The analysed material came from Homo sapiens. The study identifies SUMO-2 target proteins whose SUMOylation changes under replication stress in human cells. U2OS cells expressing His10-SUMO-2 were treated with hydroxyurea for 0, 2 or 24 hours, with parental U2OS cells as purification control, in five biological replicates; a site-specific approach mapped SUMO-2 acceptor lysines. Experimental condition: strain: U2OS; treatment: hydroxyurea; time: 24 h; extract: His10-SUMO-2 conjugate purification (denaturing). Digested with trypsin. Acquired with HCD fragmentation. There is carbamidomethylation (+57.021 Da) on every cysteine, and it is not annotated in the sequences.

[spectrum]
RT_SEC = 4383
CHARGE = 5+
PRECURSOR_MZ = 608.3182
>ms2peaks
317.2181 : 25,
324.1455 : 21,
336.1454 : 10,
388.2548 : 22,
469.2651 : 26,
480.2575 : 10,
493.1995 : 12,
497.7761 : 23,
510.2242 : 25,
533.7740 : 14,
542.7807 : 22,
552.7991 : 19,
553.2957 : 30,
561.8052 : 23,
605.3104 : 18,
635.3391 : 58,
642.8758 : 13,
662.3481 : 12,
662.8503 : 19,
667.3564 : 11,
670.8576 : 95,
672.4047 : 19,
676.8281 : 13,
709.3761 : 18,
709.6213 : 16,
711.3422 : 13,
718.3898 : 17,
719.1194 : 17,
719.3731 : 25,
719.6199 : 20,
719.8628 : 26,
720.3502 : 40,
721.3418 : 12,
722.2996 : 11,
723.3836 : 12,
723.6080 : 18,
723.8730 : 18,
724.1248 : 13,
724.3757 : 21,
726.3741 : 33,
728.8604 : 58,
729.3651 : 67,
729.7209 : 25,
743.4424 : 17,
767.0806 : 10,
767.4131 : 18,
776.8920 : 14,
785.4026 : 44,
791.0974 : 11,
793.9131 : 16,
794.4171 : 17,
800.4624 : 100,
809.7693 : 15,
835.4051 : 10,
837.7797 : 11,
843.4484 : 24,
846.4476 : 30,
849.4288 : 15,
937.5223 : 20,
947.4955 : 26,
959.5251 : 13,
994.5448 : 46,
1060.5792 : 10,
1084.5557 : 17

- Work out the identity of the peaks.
  y(3) +GLK	317.2181
y(4) +A	388.2548
y(7) +GNL	672.4047
y(8) +A	743.4424
y(9) +G	800.4624
y(10) +H	937.5223
y(10)^2+	469.2651
y(11) +G	994.5448
y(11)^2+	497.7761
y(12)^2+ +Q	561.8052
y(13)^2+ +F	635.3391
y(14)^2+ +A	670.8576
y(22)^3+	767.0806
y(24)^3+ +GA	809.7693
y(25)^3+ +T	843.4484
b(3) +WWH	510.2242
b(12)^2+	728.8604
b(13)^2+ +L	785.4026
b(14)^2+ +Q	849.4288
y(12)-NH3^2+	553.2957
y(15)-NH3^2+	726.3741
b(11)-H2O^2+	662.3481
b(12)-NH3^2+	720.3502
b(13)-NH3^2+	776.8920
internal WH	324.1455
b(11)-H2O^2+ iso1	662.8503
b(12)^2+ iso1	729.3651
y(22)^3+ iso1	767.4131

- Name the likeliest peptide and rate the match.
  WWHTGALYRIGDLQAFQGHGAGNLAGLK 0.99

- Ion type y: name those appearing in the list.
  y3, y4, y7, y8, y9, y10, y11, y12, y13, y14, y22, y24 and y25.

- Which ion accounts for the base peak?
  m/z 800.4624 is assigned as y(9), that is, the last 9 residues (GAGNLAGLK), charge 1+.

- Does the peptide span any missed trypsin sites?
  Count: 1. Location: after R9.